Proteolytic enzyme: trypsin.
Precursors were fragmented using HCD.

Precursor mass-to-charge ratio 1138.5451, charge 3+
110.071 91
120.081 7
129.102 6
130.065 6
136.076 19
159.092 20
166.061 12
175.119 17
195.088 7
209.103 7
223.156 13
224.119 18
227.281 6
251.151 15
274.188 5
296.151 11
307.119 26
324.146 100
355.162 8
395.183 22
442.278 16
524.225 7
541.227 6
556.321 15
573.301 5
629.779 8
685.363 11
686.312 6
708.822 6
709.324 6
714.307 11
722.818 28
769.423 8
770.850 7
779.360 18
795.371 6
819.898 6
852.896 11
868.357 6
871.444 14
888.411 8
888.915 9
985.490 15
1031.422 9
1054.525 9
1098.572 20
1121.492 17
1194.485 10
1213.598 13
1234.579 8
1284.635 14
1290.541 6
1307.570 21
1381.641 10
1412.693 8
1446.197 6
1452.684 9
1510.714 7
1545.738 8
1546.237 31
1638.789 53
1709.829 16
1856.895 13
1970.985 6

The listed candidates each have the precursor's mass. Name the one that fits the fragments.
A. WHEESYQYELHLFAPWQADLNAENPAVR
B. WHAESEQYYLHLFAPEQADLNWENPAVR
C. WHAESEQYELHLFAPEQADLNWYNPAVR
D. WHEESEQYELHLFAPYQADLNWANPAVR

Candidate B: WHAESEQYYLHLFAPEQADLNWENPAVR.

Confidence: 99%
Peak identities: 175.12 y1+ | 274.19 y2+ | 442.28 y4+ | 556.32 y5+ | 685.36 y6+ | 871.44 y7+ | 985.49 y8+ | 1098.57 y9+ | 1213.60 y10+ | 1284.64 y11+ | 1412.69 y12+ | 1638.79 y14+ | 819.90 y14++ | 1709.83 y15+ | 1856.90 y16+ | 1545.74 y26++ | 324.15 b2+ | 395.18 b3+ | 524.23 b4+ | 868.36 b7+ | 1031.42 b8+ | 1194.49 b9+ | 1307.57 b10+ | 722.82 b11++ | 779.36 b12++ | 852.90 b13++ | 888.41 b14++ | 1290.54 b10-NH3+ | 714.31 b11-NH3++ | 770.85 b12-NH3++ | 296.15 a2+ | 209.10 HA internal | 223.16 LH-CO internal | 251.15 LH internal | 355.16 PEQ internal | 541.23 PEQAD internal | 110.07 immonium H | 120.08 immonium F | 136.08 immonium Y | 159.09 immonium W | 888.92 b14++ isotope